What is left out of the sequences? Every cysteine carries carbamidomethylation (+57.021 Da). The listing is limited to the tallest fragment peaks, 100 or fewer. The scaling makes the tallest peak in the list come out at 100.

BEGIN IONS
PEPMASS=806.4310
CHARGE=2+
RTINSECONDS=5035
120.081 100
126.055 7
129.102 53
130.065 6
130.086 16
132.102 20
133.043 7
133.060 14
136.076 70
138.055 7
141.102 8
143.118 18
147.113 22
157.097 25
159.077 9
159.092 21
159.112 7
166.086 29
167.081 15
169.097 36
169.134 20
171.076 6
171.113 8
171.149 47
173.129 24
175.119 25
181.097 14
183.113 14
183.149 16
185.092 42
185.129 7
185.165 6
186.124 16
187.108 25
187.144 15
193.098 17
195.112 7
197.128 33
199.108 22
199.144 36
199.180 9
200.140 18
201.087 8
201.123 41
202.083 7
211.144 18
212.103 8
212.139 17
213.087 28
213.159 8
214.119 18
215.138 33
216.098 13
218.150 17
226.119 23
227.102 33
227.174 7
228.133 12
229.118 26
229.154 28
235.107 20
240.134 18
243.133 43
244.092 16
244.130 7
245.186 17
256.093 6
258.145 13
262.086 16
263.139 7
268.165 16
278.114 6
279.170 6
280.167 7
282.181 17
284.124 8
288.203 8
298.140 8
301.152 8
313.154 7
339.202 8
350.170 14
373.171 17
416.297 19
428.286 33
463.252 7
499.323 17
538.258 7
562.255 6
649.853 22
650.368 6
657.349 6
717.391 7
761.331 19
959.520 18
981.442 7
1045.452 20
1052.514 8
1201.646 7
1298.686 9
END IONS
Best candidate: LEAPEIELDADLRK
Match confidence: 0.45
Lower-ranked matches: IEAPEIELDADLRK [0.45]
The sequence fits with Ile and with Leu.
Ion assignments (first sequence):
y1-H2O: 129.102
y1-NH3: 130.086
y1: 147.113
a2: 215.138
b2: 243.133
y3: 416.297
y11++: 649.853
y6: 717.391
y8: 959.520
y10: 1201.646
y11: 1298.686

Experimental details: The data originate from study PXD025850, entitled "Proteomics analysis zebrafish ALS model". The sample derives from Danio rerio. The sample: material: whole larvae; time: 6 days post fertilization. Cleavage enzyme: trypsin. What were the spectra measured on? Q Exactive.